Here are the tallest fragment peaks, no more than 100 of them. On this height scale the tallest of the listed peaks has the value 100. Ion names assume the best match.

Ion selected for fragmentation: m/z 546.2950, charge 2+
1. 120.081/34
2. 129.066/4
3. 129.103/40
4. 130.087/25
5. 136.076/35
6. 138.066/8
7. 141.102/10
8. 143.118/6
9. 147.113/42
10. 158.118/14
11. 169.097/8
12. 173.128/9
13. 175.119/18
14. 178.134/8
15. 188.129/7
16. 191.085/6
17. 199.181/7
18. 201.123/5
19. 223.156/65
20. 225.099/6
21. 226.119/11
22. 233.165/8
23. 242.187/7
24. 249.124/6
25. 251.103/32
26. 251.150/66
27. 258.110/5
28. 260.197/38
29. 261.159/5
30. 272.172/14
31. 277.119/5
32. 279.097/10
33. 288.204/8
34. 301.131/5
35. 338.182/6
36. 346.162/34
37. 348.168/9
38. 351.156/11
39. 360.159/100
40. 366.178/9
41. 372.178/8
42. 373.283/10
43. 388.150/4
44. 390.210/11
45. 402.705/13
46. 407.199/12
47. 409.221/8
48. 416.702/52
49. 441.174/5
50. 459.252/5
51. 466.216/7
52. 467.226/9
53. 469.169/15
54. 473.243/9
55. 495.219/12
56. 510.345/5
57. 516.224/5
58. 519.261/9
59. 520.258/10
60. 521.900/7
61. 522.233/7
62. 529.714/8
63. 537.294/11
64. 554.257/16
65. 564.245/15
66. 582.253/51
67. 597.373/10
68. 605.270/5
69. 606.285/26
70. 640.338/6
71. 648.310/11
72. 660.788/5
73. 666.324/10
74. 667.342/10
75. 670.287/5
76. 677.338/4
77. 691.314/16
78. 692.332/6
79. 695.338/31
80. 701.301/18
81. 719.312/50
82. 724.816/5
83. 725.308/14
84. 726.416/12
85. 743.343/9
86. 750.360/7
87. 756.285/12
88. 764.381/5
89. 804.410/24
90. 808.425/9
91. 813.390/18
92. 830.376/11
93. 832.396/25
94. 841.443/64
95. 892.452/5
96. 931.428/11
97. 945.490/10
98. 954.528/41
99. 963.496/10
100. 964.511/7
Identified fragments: 129.103 = y(1)-H2O; 130.087 = y(1)-NH3; 147.113 = y(1); 223.156 = a(2); 225.099 = int SH; 242.187 = y(2)-H2O; 251.150 = b(2); 260.197 = y(2); 338.182 = a(3); 348.168 = b(3)-H2O; 351.156 = b(6)-H2O²⁺; 360.159 = b(6)²⁺; 366.178 = b(3); 373.283 = y(3); 416.702 = b(7)²⁺; 467.226 = a(4); 469.169 = int DESH; 473.243 = b(8)²⁺; 495.219 = b(4); 510.345 = y(4); 537.294 = prec-H2O²⁺; 554.257 = a(5); 564.245 = b(5)-H2O; 582.253 = b(5); 597.373 = y(5); 691.314 = a(6); 701.301 = b(6)-H2O; 719.312 = b(6); 726.416 = y(6); 832.396 = b(7); 841.443 = y(7); 954.528 = y(8)
Possible peptides:
1) HLDESHLLK, probability 99%
Molecular formula: C48H78N14O15
Error: -1.5 ppm
Share of listed intensity explained: 55%
Protein match: Lysine-specific demethylase 3A (KDM3A, Q9Y4C1)
Protein positions: 177-185
Order taken from the database: none

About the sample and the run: Sample organism: Homo sapiens. The sample: run type: fraction series; strain: HEK293; material: cells; dose: 250 µg peptide; fraction: 04. Protease used: trypsin. The technique used to fragment the peptides was HCD.